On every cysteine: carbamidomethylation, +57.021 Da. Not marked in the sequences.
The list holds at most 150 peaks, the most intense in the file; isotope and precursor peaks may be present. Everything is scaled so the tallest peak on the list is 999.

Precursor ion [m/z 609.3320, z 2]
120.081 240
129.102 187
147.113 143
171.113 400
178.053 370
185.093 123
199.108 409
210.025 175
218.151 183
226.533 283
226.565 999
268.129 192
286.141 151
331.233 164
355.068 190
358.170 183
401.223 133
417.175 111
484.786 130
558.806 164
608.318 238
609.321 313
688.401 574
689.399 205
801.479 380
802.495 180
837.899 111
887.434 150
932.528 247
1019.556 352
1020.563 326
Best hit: TPSMISGNVIAK (almost certain, 99%)
Modifications: none
Elemental formula: C52H92N14O17S
Mass error: +0.7 ppm
Bond coverage: 8 of 11
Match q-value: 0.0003
Neutral mass: 1216.649 Da
Order not fixed by the main ion series: S6-V9
Annotation: 129.102 = y1-18 | 147.113 = y1 | 171.113 = a2 | 185.093 = int. PS | 199.108 = b2 | 218.151 = y2 | 268.129 = b3-18 | 286.141 = b3 | 331.233 = y3 | 358.170 = int. SGNV | 417.175 = b4 | 558.806 = y11^2 | 688.401 = y7 | 689.399 = y7 13C | 801.479 = y8 | 887.434 = b9 | 932.528 = y9 | 1019.556 = y10 | 1020.563 = y10 13C

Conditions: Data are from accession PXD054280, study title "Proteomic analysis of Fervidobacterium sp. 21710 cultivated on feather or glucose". Sample details: organism: Fervidobacterium sp; strain: DSM 21710; genome: CP126500. The protease used was trypsin. The data come from Orbitrap Exploris 480.